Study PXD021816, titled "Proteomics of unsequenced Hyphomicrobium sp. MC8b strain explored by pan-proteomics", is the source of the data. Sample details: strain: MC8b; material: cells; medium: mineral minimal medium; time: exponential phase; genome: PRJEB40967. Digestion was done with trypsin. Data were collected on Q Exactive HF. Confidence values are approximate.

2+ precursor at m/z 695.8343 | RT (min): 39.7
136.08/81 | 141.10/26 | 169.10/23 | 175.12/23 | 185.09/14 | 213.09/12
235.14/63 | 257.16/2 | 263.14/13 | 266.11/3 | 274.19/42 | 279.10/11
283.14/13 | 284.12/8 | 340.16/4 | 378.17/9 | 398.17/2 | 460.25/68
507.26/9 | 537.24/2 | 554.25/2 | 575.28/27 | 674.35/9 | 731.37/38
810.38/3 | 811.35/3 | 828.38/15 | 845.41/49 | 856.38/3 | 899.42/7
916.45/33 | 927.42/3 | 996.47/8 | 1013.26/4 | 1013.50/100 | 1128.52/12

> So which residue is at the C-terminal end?
Arginine, symbol R.

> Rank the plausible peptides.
{"VYDPANGVDGEVR": 0.99}

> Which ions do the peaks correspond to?
136.08: Y immonium | 141.10: PA-CO internal | 169.10: PA internal | 175.12: y1 | 185.09: DP-CO internal | 213.09: DP internal | 235.14: a2 | 257.16: y2-NH3 | 263.14: b2 | 274.19: y2 | 279.10: YD internal | 283.14: PAN internal | 284.12: DPA internal | 340.16: PANG internal | 378.17: b3 | 398.17: DPAN internal | 460.25: y4 | 507.26: y10 2+ | 575.28: y5 | 674.35: y6 | 731.37: y7 | 828.38: y8-NH3 | 845.41: y8 | 899.42: y9-NH3 | 916.45: y9 | 996.47: y10-NH3 | 1013.50: y10 | 1128.52: y11

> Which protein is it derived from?
Formylmethanofuran dehydrogenase, subunit A (SAMN04488557_3754, A0A1I7NVB7, Hyphomicrobium facile), residues 10 to 22.

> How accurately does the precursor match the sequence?
Compared with the calculated m/z (695.8335), the error amounts to +1.1 ppm.

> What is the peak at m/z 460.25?
At m/z 460.25: y4, corresponding to the last 4 residues (GEVR), charge 1+.